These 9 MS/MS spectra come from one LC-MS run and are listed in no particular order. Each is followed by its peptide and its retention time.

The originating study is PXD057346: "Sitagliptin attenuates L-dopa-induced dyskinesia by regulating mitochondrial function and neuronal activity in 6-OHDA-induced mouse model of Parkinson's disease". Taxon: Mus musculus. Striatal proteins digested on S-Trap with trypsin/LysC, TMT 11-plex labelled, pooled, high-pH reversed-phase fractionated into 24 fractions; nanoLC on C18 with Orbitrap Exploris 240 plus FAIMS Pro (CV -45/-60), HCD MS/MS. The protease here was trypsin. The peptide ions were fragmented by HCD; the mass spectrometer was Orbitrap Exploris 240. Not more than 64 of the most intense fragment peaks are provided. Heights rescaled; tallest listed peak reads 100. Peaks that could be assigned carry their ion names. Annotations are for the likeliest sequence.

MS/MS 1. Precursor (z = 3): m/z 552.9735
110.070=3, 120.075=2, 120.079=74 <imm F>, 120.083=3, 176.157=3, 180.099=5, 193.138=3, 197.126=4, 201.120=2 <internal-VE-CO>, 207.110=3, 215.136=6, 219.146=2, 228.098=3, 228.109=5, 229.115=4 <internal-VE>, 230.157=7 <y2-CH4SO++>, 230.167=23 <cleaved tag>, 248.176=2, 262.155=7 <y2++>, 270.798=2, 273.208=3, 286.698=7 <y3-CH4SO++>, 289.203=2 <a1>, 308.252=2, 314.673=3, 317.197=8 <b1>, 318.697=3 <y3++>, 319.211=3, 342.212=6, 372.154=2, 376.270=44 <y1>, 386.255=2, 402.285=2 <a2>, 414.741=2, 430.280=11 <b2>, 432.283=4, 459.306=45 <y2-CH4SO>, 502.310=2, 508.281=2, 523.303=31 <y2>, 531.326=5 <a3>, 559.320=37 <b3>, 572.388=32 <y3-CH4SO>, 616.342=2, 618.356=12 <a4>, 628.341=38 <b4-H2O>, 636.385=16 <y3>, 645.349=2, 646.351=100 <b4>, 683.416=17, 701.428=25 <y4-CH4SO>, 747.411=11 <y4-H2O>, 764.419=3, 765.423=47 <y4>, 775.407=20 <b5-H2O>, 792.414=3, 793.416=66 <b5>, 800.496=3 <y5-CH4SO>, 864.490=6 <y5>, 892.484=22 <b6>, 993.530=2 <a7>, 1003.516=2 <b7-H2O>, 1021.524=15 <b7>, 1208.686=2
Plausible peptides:
1) [+229.1629]-SLESFVELM[+15.9949]K[+229.1629], near certain, 99%
RT: 83.4 min

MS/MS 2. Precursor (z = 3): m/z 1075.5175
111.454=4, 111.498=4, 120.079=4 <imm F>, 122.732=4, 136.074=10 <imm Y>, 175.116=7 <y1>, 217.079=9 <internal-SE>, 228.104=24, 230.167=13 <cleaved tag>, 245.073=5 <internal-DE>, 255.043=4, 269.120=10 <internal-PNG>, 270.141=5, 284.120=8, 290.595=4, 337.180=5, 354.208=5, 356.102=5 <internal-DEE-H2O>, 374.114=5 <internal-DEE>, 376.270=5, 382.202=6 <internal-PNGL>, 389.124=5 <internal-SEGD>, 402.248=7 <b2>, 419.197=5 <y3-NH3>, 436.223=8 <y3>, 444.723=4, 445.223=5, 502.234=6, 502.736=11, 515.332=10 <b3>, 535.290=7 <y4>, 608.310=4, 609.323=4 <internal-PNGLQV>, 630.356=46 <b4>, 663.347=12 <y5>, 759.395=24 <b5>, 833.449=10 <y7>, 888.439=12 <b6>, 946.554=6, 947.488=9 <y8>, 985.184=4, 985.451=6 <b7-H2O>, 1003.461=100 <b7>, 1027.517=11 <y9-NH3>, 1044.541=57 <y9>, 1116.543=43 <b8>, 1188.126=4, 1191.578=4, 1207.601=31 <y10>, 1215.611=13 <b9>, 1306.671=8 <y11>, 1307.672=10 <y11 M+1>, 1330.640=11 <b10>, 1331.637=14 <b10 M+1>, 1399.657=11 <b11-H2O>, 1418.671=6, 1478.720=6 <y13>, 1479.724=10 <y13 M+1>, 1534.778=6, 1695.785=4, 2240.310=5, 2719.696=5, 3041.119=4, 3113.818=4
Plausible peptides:
1) [+229.1629]-ATLDEEDLVDSLSEGDVYPNGLQVNFR, near certain, 99%
RT: 112.8 min

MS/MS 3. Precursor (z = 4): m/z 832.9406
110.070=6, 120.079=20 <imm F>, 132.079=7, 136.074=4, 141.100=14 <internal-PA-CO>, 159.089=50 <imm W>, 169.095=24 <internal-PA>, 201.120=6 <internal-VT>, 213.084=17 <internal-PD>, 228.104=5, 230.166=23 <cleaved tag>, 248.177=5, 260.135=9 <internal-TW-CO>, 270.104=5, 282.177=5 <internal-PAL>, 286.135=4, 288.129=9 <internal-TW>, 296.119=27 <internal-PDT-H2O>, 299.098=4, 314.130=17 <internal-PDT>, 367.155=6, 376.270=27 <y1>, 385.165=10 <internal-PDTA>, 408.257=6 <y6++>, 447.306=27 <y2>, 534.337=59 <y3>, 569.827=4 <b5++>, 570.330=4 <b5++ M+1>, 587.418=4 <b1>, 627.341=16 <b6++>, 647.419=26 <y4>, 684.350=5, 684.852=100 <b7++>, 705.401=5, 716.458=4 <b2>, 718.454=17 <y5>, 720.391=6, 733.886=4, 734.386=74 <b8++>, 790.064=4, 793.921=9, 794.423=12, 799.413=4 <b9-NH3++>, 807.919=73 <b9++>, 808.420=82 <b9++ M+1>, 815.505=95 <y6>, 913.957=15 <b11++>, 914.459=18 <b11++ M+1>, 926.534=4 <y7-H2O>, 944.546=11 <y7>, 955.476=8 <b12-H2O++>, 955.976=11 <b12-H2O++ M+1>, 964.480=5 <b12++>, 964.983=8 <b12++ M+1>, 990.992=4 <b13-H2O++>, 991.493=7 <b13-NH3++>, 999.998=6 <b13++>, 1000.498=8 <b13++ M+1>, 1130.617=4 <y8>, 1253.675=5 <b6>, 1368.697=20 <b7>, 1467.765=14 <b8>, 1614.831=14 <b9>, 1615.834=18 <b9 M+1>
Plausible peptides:
1) [+229.1629]-K[+229.1629]EFFQDDVFPDTAVTWEPALSAK[+229.1629], near certain, 99%
RT: 103.7 min

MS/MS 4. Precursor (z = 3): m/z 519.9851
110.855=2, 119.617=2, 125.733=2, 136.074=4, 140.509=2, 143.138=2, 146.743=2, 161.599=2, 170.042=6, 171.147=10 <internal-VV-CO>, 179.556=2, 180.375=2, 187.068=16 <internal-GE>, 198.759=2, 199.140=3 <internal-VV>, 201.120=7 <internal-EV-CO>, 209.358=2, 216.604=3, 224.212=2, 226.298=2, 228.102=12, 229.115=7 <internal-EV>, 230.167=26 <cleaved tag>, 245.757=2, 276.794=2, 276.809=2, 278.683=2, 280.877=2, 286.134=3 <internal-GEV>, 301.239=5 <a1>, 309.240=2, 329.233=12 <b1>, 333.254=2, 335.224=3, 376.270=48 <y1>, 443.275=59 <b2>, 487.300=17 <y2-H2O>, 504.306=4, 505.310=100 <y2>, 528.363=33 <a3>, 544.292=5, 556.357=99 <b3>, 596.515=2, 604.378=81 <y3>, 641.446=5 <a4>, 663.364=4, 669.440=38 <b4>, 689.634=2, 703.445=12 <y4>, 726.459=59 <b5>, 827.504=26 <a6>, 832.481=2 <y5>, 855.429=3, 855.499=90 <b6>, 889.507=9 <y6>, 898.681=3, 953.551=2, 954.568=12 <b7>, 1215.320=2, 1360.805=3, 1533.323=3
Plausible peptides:
1) [+229.1629]-VNILGEVVEK[+229.1629], near certain, 99%
RT: 83.6 min

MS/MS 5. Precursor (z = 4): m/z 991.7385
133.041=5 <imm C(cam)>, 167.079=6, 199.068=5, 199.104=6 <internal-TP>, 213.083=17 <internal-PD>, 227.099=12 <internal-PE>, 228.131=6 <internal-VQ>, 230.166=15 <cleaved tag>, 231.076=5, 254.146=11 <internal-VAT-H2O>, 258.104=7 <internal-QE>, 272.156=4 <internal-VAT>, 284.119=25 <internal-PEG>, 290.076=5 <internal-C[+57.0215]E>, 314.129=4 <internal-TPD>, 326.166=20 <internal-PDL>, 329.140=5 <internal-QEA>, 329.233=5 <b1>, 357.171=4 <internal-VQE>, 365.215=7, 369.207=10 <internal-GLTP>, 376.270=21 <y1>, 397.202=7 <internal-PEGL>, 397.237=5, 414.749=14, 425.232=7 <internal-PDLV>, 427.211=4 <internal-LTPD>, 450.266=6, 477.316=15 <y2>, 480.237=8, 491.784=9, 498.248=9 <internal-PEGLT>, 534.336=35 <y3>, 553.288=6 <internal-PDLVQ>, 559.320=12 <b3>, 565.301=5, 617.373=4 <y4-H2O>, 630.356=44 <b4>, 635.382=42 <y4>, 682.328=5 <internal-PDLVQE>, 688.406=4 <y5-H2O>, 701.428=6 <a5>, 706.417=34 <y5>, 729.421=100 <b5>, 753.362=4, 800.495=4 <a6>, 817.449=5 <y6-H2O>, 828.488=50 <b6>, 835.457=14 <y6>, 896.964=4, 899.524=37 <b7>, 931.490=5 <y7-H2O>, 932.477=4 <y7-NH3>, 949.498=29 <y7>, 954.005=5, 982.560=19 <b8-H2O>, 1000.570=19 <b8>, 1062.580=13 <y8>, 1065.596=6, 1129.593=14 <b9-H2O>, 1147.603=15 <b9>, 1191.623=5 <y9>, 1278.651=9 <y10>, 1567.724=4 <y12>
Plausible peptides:
1) [+229.1629]-VTEAVVATM[+15.9949]PEGLTPDLVQEAC[+57.0215]ESELNEATGTK[+229.1629], near certain, 99%
RT: 102.0 min

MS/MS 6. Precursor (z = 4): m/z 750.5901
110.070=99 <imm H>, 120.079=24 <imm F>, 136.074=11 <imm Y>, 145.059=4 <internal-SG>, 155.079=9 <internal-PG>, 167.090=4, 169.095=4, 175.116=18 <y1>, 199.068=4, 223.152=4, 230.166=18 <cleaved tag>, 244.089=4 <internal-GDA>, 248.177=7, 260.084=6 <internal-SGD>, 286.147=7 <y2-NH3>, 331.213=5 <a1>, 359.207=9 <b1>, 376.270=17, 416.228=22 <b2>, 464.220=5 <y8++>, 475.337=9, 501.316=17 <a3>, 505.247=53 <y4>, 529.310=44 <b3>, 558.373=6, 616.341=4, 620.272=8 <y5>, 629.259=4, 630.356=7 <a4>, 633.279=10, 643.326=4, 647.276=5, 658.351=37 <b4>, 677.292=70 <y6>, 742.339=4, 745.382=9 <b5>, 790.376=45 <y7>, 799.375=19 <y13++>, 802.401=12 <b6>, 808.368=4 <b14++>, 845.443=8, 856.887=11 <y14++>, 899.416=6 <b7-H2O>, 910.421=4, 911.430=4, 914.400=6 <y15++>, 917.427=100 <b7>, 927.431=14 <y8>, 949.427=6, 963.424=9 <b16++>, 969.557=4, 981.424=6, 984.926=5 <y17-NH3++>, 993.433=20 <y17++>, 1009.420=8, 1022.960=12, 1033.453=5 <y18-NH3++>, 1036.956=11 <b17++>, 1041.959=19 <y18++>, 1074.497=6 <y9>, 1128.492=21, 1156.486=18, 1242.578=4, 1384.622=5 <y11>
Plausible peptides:
1) [+229.1629]-EGIESGDPGTDDGRFYFHLGDAMQR, near certain, 99%
RT: 69.7 min

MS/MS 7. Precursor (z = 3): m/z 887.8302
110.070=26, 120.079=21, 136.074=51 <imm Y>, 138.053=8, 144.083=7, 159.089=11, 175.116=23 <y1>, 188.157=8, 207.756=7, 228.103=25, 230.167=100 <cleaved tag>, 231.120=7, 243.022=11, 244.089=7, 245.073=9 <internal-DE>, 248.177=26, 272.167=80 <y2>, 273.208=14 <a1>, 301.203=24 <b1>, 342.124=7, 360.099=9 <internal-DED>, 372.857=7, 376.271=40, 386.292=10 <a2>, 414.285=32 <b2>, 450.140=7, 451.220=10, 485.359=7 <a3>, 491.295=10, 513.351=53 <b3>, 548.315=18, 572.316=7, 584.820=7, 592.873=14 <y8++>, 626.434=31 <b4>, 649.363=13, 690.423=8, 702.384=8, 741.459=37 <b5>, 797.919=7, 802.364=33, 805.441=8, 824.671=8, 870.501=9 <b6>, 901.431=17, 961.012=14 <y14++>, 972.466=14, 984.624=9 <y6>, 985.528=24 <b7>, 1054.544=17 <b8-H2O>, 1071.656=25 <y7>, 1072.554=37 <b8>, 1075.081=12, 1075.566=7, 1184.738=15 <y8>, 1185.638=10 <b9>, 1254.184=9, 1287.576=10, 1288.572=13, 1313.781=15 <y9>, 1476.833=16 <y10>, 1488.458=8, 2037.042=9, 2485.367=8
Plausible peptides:
1) [+229.1629]-ALVIDEDSLYELSLK[+229.1629]IEPR, near certain, 99%
RT: 110.0 min

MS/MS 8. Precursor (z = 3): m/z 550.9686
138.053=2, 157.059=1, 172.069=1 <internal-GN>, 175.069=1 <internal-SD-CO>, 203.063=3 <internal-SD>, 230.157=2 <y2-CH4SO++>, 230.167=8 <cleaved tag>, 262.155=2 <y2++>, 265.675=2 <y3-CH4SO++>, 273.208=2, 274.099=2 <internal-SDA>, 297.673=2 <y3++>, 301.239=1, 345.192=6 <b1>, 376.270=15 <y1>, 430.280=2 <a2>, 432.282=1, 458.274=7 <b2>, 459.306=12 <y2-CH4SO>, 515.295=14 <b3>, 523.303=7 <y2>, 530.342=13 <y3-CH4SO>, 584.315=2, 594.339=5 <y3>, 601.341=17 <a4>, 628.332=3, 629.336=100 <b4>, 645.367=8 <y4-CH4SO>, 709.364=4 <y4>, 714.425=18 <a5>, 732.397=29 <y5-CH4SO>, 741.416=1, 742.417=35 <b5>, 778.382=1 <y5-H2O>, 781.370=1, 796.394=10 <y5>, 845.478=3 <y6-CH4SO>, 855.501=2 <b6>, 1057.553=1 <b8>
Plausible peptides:
1) [+229.1629]-DIGNIISDAM[+15.9949]K[+229.1629], near certain, 99%
RT: 71.8 min

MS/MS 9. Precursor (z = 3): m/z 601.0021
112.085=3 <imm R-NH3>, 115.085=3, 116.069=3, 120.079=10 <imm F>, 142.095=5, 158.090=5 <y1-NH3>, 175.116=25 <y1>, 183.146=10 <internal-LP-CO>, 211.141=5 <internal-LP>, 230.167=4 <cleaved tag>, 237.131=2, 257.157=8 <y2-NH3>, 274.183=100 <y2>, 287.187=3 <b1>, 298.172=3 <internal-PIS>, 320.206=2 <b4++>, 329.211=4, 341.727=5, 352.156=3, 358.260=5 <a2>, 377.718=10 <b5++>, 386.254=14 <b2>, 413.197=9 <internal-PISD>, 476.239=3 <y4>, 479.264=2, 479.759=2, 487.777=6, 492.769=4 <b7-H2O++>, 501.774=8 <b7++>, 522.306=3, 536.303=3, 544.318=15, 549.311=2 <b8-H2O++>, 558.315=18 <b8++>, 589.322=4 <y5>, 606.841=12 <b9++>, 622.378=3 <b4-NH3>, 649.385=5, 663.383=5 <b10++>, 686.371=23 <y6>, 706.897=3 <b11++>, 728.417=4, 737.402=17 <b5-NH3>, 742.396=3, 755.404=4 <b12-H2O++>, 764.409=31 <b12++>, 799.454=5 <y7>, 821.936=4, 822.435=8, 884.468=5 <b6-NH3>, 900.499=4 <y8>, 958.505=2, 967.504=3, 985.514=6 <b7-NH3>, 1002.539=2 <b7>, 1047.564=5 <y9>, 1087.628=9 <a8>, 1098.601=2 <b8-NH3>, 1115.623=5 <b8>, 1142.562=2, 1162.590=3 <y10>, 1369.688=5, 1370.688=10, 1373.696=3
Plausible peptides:
1) [+229.1629]-GVPRDFTLPISDVR, near certain, 99%
RT: 68.5 min